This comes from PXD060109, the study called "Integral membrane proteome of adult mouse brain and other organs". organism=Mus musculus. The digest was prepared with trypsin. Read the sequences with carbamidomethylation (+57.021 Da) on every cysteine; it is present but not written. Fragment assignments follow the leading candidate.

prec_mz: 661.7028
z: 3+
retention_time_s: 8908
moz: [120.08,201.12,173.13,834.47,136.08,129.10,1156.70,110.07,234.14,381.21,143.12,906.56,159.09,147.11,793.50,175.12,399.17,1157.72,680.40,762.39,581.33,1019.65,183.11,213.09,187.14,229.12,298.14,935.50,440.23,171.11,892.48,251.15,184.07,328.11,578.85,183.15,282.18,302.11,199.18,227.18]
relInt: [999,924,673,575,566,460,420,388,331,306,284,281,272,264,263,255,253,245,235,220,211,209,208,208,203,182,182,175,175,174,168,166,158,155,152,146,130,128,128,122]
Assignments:
110.07 → imm(H)
120.08 → imm(F)
129.10 → y1-H2O
147.11 → y1
159.09 → imm(W)
173.13 → a2
183.11 → b2-H2O
199.18 → LI-CO internal
201.12 → b2
213.09 → DP internal
227.18 → LI internal
234.14 → y2
251.15 → IH internal
298.14 → b3-H2O
302.11 → DW internal
328.11 → DPD internal
381.21 → y3
399.17 → PDW internal
578.85 → y10++
581.33 → y5
680.40 → y6
762.39 → PDWIHL internal
834.47 → y14++
906.56 → y8
935.50 → y16++
1019.65 → y9
1156.70 → y10
Proposed sequence: LSDPDWIHLILVSIFSK
Reliability: 99%
Elemental formula: C95H147N21O25
Calculated monoisotopic mass: 1982.0877 Da
Precursor error: -0.6 ppm
Matched intensity: 75%
Bond coverage: 11 of 16
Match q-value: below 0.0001
From protein: Sorting nexin-19 (Snx19, Q6P4T1)
Organism: Mus musculus
Measured neutral mass: 1982.087 Da
Order not shown by the fragments: P4-I7, S13-I14